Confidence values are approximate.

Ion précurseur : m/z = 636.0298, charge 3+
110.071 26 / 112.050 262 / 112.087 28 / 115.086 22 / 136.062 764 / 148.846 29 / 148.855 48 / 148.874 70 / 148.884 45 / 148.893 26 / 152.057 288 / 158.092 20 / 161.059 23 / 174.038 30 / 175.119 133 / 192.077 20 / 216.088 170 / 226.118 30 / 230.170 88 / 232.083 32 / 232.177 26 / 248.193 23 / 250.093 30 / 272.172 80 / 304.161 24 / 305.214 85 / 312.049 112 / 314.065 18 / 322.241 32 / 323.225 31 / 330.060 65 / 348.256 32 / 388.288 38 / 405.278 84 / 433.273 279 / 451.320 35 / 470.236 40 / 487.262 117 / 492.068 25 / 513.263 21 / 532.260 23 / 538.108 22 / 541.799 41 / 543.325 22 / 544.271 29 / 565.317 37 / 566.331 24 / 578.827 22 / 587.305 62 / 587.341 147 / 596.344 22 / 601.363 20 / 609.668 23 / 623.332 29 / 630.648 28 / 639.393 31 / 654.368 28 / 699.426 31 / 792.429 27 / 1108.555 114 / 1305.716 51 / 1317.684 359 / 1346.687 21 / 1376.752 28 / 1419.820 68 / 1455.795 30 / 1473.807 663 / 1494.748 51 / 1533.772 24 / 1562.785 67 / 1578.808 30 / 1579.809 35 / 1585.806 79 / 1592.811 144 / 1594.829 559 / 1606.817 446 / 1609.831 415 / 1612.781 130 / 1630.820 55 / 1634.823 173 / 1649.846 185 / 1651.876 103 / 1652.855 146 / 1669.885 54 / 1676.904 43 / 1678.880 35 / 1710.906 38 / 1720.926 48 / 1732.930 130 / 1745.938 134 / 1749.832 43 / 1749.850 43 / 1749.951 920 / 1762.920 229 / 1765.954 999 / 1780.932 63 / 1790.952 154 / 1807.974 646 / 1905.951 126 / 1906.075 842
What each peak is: 175.12 is y1 | 487.26 is y4 | 1305.72 is y9 | 1376.75 is y10 | 1473.81 is y11 | 433.27 is b1 | 601.36 is b3 | 1419.82 is b8 | 158.09 is y1-17 | 470.24 is y4-17 | 1455.80 is y11-18 | 405.28 is a1 | 1906.08 is precursor | 112.09 is imm. R-17 | 305.21 is intact tag
Possible identities:
1. [+304.2071]-QPAGSNQK[+304.2071]PQSR, probability 0.90
Modifications: a TMTpro tag on the N-terminus and a TMTpro tag on K8; Formula: C68[13C]14H138N22[15N]4O25; Error: -0.1 ppm; Share of listed intensity explained: 20%; Bonds covered: 5 of 11; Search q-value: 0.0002; Organism: Mus musculus; Observed mass: 1905.068 Da; Order not fixed by the main ion series: G4-K8, P9-S11

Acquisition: Organism of origin: Mus musculus. Experimental condition: material: chondrocytes; extract: phosphopeptide enriched (Fe-NTA); fraction: 06. Protease used: trypsin. Measurements were performed with Orbitrap Fusion Lumos as the instrument.